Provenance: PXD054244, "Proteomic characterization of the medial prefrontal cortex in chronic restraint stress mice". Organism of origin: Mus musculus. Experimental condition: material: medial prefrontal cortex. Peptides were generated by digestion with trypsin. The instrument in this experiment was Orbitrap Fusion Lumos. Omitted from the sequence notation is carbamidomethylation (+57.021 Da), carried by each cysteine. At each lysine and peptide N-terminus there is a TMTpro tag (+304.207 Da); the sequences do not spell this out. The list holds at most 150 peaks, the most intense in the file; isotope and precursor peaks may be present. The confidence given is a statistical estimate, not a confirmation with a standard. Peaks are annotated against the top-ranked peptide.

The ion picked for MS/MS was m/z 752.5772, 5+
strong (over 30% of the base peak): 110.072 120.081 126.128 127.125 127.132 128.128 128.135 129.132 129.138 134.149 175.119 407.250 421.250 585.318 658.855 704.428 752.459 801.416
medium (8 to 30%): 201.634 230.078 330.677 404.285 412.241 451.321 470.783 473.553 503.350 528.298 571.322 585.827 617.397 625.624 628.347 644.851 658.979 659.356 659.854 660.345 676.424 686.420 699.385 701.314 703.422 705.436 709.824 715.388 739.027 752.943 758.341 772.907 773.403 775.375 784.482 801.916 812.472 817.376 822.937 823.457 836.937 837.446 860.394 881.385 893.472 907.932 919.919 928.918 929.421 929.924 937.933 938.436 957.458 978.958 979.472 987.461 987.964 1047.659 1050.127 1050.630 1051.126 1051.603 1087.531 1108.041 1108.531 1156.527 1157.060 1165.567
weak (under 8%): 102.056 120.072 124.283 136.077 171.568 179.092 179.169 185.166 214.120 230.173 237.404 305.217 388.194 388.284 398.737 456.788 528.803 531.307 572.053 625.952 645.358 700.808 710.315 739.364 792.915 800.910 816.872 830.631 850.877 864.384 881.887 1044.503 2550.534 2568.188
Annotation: 175.119 y1 +R, 201.634 y3^2 +AR, 531.307 y4 +E, 660.345 y5 +E, 330.677 y5^2, 775.375 y6 +D, 388.194 y6^2, 709.824 y11^2, 473.553 y11^3, 816.872 y13^2 +VD, 881.385 y14^2 +E, 937.933 y15^2 +L, 625.624 y15^3, 987.461 y16^2 +V, 1108.041 y19^2 +GAL, 739.027 y19^3, 1165.567 y20^2 +D, 404.285 b1 +V, 503.350 b2 +V, 617.397 b3 +N, 704.428 b4 +S, 421.250 b5^2 +H, 470.783 b6^2 +V, 528.298 b7^2 +D, 585.318 b8^2 +N, 658.855 b9^2 +F, 715.388 b10^2 +L, 772.907 b11^2 +D, 801.416 b12^2 +G, 836.937 b13^2 +A, 893.472 b14^2 +L, 758.341 y6-17, 700.808 y11-18^2, 701.314 y11-17^2, 928.918 y15-18^2, 929.421 y15-17^2, 978.958 y16-17^2, 1156.527 y20-18^2, 1157.060 y20-17^2, 686.420 b4-18, 412.241 b5-18^2, 792.915 b12-17^2, 214.120 internal VN, 230.078 internal DN, 102.056 Imm-E, 110.072 Imm-H, 120.081 Imm-F, 305.217 tag ion, 126.128 reporter ion, 127.125 reporter ion, 127.132 reporter ion, 128.128 reporter ion, 128.135 reporter ion, 129.132 reporter ion, 129.138 reporter ion, 134.149 reporter ion, 528.803 b7^2 M+1, 659.356 b9^2 M+1, 659.854 b9^2 M+2, 705.436 b4 M+1, 739.364 y19^3 M+1, 773.403 b11^2 M+1, 801.916 b12^2 M+1, 817.376 y13^2 M+1, 881.887 y14^2 M+1, 929.924 y15-17^2 M+1, 938.436 y15^2 M+1, 987.964 y16^2 M+1
Proposed peptide: VVNSHVDNFLDGALVLEVDERDQDDEEARR (prob. 99%)
PTMs: only the fixed ones | Formula: C152[13C]7H253N45[15N]2O58 | Mass error: +0.7 ppm | Share of listed intensity explained: 69% | Cleavages seen: 23 of 29 | From protein: Sodium/calcium exchanger 1 (Slc8a1, P70414) | Location: 292-321 | Neutral mass: 3757.850 Da | Residues the ladder does not order: V18-D19, E20-D24, A28-R29